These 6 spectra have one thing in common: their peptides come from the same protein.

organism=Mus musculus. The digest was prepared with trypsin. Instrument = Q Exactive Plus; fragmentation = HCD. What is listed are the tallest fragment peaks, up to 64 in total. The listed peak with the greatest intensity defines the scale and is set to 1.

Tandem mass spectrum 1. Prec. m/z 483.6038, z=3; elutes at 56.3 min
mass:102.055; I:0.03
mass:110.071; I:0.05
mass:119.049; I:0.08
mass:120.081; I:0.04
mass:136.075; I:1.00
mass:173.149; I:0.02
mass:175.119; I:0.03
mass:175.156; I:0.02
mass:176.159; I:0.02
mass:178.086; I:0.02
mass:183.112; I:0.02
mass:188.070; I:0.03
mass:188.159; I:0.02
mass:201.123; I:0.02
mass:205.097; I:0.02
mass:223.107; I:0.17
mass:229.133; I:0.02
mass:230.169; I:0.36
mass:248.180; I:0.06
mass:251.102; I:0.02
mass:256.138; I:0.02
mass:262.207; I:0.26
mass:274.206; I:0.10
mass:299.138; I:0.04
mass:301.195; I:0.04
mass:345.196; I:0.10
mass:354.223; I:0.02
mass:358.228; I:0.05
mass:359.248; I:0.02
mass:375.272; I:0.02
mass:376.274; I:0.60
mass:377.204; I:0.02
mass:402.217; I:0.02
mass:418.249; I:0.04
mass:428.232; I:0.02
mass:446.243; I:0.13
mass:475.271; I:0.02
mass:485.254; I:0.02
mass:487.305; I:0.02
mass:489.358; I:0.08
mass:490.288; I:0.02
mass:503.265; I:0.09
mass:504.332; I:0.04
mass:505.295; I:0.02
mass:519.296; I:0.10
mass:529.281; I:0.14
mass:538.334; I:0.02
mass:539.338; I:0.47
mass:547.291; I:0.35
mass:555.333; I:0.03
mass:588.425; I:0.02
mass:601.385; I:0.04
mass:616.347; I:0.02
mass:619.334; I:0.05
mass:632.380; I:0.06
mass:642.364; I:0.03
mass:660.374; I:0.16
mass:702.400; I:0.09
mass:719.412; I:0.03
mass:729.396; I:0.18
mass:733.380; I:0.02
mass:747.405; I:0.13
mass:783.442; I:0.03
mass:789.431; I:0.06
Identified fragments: 376.274 [y1] | 539.338 [y2] | 702.400 [y3] | 789.431 [y4] | 345.196 [b1] | 446.243 [b2] | 547.291 [b3] | 660.374 [b4] | 747.405 [b5] | 359.248 [y1-NH3] | 428.232 [b2-H2O] | 529.281 [b3-H2O] | 642.364 [b4-H2O] | 729.396 [b5-H2O] | 418.249 [a2] | 519.296 [a3] | 632.380 [a4] | 719.412 [a5] | 183.112 [LS-H2O internal] | 201.123 [LS internal] | 223.107 [SY-CO internal] | 251.102 [SY internal] | 136.075 [imm(Y)] | 230.169 [whole tag]
Matches:
- (+229.16)-DTTLSYYK(+229.16) (prob. 99%)

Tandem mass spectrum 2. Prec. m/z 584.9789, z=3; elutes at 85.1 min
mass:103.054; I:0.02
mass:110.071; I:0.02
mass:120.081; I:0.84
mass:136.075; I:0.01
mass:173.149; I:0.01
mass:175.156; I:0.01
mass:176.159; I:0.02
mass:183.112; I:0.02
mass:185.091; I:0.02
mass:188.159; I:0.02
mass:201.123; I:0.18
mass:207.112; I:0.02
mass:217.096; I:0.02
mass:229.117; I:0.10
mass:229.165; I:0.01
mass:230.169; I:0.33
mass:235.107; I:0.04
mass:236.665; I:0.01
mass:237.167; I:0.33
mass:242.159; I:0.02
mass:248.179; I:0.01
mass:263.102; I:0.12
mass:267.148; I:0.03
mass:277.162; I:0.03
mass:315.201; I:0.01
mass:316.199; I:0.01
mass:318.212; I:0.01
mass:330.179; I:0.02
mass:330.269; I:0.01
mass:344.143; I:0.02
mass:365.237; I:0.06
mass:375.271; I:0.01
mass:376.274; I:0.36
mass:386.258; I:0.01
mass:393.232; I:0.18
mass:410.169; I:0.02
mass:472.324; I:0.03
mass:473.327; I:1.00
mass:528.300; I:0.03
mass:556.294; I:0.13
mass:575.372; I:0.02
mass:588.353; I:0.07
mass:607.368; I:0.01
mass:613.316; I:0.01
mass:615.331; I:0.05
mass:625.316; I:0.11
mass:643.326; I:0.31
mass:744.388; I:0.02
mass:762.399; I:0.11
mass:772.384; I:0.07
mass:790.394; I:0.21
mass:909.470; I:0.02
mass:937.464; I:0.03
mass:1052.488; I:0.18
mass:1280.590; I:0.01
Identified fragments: 376.274 [y1] | 473.327 [y2] | 237.167 [y2 2+] | 588.353 [y3] | 393.232 [b1] | 556.294 [b2] | 643.326 [b3] | 790.394 [b4] | 937.464 [b5] | 1052.488 [b6] | 1280.590 [b8] | 625.316 [b3-H2O] | 772.384 [b4-H2O] | 365.237 [a1] | 528.300 [a2] | 615.331 [a3] | 762.399 [a4] | 909.470 [a5] | 201.123 [DL-CO internal] | 207.112 [SF-CO internal] | 217.096 [SF-H2O internal] | 229.117 [DL internal] | 235.107 [SF internal] | 263.102 [FD internal] | 344.143 [DLD internal] | 410.169 [FFD internal] | 120.081 [imm(F)] | 136.075 [imm(Y)] | 230.169 [whole tag]
Matches:
- (+229.16)-YYSFFDLDPK(+229.16) (prob. 99%)

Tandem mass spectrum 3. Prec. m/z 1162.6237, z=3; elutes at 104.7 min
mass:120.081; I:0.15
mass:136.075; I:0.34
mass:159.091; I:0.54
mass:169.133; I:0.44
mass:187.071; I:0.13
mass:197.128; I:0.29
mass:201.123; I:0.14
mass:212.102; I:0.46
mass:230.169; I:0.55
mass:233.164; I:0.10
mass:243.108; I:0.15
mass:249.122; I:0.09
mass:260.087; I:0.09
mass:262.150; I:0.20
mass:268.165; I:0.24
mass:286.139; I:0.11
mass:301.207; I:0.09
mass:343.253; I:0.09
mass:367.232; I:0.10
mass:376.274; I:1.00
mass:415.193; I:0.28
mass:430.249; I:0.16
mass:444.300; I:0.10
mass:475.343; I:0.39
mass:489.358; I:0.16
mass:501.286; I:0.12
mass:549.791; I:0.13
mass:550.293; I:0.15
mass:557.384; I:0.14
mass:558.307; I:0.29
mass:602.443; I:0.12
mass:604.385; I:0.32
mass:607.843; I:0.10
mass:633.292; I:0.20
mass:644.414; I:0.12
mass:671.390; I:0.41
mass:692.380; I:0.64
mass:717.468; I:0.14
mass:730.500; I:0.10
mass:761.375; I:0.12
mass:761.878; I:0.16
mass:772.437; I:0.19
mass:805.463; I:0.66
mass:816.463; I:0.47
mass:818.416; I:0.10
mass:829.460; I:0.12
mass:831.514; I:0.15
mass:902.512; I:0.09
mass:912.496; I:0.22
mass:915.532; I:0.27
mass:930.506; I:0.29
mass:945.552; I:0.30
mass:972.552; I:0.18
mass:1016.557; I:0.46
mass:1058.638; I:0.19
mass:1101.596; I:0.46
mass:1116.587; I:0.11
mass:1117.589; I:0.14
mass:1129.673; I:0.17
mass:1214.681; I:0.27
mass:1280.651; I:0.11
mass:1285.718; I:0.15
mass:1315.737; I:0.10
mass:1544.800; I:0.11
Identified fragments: 376.274 [y1] | 475.343 [y2] | 604.385 [y3] | 717.468 [y4] | 831.514 [y5] | 945.552 [y6] | 1058.638 [y7] | 1129.673 [y8] | 1315.737 [y10] | 343.253 [b1] | 444.300 [b2] | 557.384 [b3] | 644.414 [b4] | 816.463 [b6] | 915.532 [b7] | 972.552 [b8] | 1101.596 [b9] | 1214.681 [b10] | 1285.718 [b11] | 1544.800 [b14] | 260.087 [SGD internal] | 286.139 [VGE internal] | 230.169 [whole tag]
Matches:
- (+229.16)-LTLSGDVGELASGDLGLDDLDAALNNLEVK(+229.16) (prob. 99%)

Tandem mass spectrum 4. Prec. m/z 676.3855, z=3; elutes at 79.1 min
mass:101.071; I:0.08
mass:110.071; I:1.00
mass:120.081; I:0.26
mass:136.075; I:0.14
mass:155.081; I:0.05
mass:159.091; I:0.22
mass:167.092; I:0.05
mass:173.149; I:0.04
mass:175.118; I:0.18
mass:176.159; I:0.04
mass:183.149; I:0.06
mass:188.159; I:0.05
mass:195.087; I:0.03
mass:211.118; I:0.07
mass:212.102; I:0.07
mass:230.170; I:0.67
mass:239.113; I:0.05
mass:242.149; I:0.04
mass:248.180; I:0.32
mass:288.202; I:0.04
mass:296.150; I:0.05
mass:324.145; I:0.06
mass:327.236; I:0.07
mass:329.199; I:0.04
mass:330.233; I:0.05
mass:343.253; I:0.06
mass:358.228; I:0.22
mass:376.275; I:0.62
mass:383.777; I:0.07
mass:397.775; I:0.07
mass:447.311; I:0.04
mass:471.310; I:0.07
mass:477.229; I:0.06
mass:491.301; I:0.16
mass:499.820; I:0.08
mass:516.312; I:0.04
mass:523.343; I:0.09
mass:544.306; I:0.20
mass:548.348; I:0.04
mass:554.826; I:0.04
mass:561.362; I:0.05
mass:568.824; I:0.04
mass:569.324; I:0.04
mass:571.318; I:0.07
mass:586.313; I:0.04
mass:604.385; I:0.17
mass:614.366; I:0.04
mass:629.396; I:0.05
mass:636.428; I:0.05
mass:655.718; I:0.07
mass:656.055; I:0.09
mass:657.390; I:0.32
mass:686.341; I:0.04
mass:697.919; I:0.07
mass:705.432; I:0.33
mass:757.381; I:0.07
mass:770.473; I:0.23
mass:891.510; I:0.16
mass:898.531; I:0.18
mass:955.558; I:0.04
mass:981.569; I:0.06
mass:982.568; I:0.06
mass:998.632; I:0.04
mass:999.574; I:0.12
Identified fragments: 376.275 [y1] | 491.301 [y2] | 604.385 [y3] | 705.432 [y4] | 891.510 [y5] | 358.228 [b1] | 544.306 [b2] | 657.390 [b3] | 770.473 [b4] | 898.531 [b5] | 999.574 [b6] | 568.824 [b7 2+] | 981.569 [b6-H2O] | 330.233 [a1] | 516.312 [a2] | 629.396 [a3] | 211.118 [TH-CO internal] | 239.113 [TH internal] | 242.149 [LQ internal] | 296.150 [HW-CO internal] | 324.145 [HW internal] | 101.071 [imm(Q)] | 110.071 [imm(H)] | 159.091 [imm(W)] | 230.170 [whole tag] | 569.324 [b7 2+ iso1] | 982.568 [b6-H2O iso1]
Matches:
- (+229.16)-QWLLQTHWTLDK(+229.16) (prob. 99%)

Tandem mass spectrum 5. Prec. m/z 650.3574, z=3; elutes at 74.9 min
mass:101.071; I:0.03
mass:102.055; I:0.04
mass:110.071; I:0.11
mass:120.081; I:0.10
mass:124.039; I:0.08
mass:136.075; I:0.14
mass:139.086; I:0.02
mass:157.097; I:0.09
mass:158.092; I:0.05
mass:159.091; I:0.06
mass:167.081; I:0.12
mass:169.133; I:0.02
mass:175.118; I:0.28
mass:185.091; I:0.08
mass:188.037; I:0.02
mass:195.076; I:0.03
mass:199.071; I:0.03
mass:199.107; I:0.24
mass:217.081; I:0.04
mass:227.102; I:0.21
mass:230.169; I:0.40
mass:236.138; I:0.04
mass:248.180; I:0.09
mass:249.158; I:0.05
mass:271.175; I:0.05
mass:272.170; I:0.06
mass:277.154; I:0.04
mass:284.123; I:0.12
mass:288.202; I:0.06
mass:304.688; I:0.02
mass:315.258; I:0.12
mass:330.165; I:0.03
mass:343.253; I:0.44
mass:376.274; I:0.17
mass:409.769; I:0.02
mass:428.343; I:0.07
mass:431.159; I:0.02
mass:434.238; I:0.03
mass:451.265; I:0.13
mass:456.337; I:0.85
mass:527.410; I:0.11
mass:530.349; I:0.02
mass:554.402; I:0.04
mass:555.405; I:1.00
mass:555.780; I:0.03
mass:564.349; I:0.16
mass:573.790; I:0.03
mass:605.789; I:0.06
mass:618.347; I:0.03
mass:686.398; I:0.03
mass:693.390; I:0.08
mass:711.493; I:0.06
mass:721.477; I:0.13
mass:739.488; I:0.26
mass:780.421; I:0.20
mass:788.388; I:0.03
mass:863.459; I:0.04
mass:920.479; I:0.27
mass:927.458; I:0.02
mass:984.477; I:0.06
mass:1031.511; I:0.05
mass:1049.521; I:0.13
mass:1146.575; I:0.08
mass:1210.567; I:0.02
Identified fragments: 175.118 [y1] | 288.202 [y2] | 451.265 [y3] | 564.349 [y4] | 693.390 [y5] | 780.421 [y6] | 927.458 [y7] | 984.477 [y8] | 1210.567 [y10] | 605.789 [y10 2+] | 343.253 [b1] | 456.337 [b2] | 555.405 [b3] | 739.488 [b5] | 158.092 [y1-NH3] | 271.175 [y2-NH3] | 434.238 [y3-NH3] | 863.459 [y7-CH4SO] | 920.479 [y8-CH4SO] | 1049.521 [y9-CH4SO] | 1146.575 [y10-CH4SO] | 573.790 [y10-CH4SO 2+] | 721.477 [b5-H2O] | 315.258 [a1] | 428.343 [a2] | 527.410 [a3] | 711.493 [a5] | 157.097 [PS-CO internal] | 167.081 [PS-H2O internal] | 185.091 [PS internal] | 199.071 [SE-H2O internal] | 199.107 [PE-CO internal] | 217.081 [SE internal] | 227.102 [PE internal] | 249.158 [IY-CO internal] | 277.154 [IY internal] | 284.123 [PEG internal] | 330.165 [SEI internal] | 431.159 [PEGM(+15.99) internal] | 102.055 [imm(E)] | 136.075 [imm(Y)] | 230.169 [whole tag]
Matches:
- (+229.16)-LLVPSPEGM(+15.99)SEIYLR (prob. 99%)

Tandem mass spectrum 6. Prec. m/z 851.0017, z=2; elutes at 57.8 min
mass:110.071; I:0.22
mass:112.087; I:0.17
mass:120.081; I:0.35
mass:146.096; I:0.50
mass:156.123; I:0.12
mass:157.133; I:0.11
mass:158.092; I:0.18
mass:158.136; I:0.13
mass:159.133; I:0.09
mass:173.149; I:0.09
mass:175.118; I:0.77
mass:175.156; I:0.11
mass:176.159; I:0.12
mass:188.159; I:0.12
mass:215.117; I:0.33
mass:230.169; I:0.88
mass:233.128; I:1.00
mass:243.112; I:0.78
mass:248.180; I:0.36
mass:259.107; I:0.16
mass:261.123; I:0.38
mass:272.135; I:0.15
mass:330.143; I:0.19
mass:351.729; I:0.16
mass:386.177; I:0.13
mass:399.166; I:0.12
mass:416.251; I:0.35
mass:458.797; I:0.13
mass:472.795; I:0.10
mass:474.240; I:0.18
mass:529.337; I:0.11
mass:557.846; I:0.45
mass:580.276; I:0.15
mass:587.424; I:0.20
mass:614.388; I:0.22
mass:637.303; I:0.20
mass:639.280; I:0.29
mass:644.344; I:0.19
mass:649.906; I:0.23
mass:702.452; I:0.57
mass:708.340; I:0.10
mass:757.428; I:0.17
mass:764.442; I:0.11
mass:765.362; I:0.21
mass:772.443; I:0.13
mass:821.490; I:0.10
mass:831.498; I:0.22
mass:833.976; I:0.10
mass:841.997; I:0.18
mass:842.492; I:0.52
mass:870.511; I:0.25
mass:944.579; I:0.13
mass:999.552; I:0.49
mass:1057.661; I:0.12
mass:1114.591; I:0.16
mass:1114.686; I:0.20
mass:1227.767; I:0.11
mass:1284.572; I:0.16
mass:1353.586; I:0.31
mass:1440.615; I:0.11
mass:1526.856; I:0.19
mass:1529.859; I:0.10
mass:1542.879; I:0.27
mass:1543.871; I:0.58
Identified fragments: 175.118 [y1] | 474.240 [y4] | 644.344 [y6] | 757.428 [y7] | 870.511 [y8] | 999.552 [y9] | 1114.591 [y10] | 587.424 [b1] | 702.452 [b2] | 831.498 [b3] | 944.579 [b4] | 1057.661 [b5] | 529.337 [b5 2+] | 1114.686 [b6] | 557.846 [b6 2+] | 1227.767 [b7] | 614.388 [b7 2+] | 649.906 [b8 2+] | 158.092 [y1-NH3] | 272.135 [y2-NH3] | 386.177 [y3-NH3] | 841.997 [prec-H2O 2+] | 842.492 [prec-NH3 2+] | 112.087 [imm(R-NH3)] | 230.169 [whole tag]
Matches:
- (+229.16)-K(+229.16)DEILGIANNR (prob. 99%)

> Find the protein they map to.
Fermitin family homolog 3 (Fermt3, Q8K1B8).

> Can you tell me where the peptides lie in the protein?
QWLLQTHWTLDK (71-82), YYSFFDLDPK (253-262), LTLSGDVGELASGDLGLDDLDAALNNLEVK (304-333), DTTLSYYK (378-385), LLVPSPEGMSEIYLR (420-434), KDEILGIANNR (565-575).

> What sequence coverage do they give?
The protein has 665 residues and they cover 86 of them (13%).